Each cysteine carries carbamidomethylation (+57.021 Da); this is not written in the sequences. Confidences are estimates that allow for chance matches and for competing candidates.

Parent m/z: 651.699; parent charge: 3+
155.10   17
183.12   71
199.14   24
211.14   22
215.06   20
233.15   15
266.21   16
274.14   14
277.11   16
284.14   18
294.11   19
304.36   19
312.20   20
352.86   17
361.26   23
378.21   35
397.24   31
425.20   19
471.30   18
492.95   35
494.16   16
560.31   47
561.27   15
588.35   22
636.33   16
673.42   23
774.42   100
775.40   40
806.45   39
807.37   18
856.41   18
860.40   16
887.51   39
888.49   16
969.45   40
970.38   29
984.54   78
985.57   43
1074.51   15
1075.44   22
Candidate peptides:
* K[+8.0142]HSQFIGYPITLYLEK[+8.0142], probability 0.50
* K[+8.0142]HSQFLGYPITLYLEK[+8.0142], probability 0.50
Neutral mass: 1952.075 Da
Annotated peaks, assuming the first:
155.10   17 y1
183.12   71 unassigned
199.14   24 y3^2
211.14   22 unassigned
215.06   20 unassigned
233.15   15 unassigned
266.21   16 y2-18
274.14   14 b2
277.11   16 unassigned
284.14   18 y2
294.11   19 unassigned
304.36   19 unassigned
312.20   20 unassigned
352.86   17 unassigned
361.26   23 b3
378.21   35 unassigned
397.24   31 y3
425.20   19 unassigned
471.30   18 b4-18
492.95   35 y8^2
494.16   16 unassigned
560.31   47 y4
561.27   15 y4 M+1
588.35   22 unassigned
636.33   16 b5
673.42   23 y5
774.42   100 y6
775.40   40 y6 M+1
806.45   39 b7
807.37   18 b7 M+1
856.41   18 unassigned
860.40   16 unassigned
887.51   39 y7
888.49   16 y7 M+1
969.45   40 b8
970.38   29 b8 M+1
984.54   78 y8
985.57   43 y8 M+1
1074.51   15 unassigned
1075.44   22 unassigned

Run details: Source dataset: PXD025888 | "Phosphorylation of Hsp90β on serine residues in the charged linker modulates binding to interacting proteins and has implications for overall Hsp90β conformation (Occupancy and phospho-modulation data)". This one is from Homo sapiens. Mass spectrometer used: Orbitrap Fusion. Low-resolution MS/MS; allow 0.5 m/z on fragment masses.